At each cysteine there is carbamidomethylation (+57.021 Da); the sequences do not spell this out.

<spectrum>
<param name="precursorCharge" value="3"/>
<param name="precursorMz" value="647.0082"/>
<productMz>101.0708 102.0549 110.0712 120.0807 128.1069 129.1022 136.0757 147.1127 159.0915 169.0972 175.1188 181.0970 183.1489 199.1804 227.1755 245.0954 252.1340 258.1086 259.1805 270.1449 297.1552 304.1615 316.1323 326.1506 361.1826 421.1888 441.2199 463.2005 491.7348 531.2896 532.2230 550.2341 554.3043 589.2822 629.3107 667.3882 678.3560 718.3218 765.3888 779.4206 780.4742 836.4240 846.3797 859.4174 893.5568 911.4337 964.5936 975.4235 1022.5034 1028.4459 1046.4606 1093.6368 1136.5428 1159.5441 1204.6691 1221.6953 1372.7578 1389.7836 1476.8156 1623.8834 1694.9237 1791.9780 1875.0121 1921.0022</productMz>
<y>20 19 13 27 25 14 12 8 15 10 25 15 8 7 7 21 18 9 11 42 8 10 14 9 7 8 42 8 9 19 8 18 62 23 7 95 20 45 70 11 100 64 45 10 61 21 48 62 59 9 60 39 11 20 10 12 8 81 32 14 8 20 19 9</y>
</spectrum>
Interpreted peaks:
* 780.47 = y6
* 667.39 = y5
* 1389.78 = y12
* 554.30 = y4
* 975.42 = b9
* 893.56 = y7
* 1046.46 = b10
* 964.59 = y8
* 718.32 = b7
* 846.38 = b8
* 441.22 = y3
* 1093.64 = y9
* 1476.82 = y13
* 120.08 = imm. F
* 175.12 = y1
* 245.10 = b2
* 1159.54 = b11
* 1791.98 = y16
* 101.07 = imm. Q
* 102.05 = imm. E
* 550.23 = b5
* 252.13 = b3-CH4SO
* 181.10 = b2-CH4SO
* 316.13 = b3
* 1623.88 = y14
* 110.07 = imm. H
* 1221.70 = y10
* 1204.67 = y10-NH3
* 304.16 = y2
* 169.10 = internal PA
* 1028.45 = b10-H2O
* 258.11 = internal QE
* 1694.92 = y15
* 297.16 = internal PAQ
* 532.22 = b5-H2O
* 463.20 = b4
* 1372.76 = y12-NH3
* 199.18 = internal LL-CO
* 227.18 = internal LL
Leading candidate: M[Oxidation]PAFSPAQEALLLIHER
How sure: near certain, 99%
Calculated monoisotopic mass: 1938.0033 Da | Mass error: -0.3 ppm | Matched intensity: 69% | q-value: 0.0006 | Order not fixed by the main ion series: P6-A7

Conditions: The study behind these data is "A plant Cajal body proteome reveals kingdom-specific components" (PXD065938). The analysed material came from Nicotiana benthamiana. Sample conditions: material: leaf nuclear fractions and isolated Cajal bodies; extract: fluorescence-activated sorted nuclei and particles, crosslink reversed; method: label-free, Orbitrap Exploris 480, top20 HCD; pooled peak list. Digestion protease: trypsin. Note that fragments of known charge are reported as if singly charged.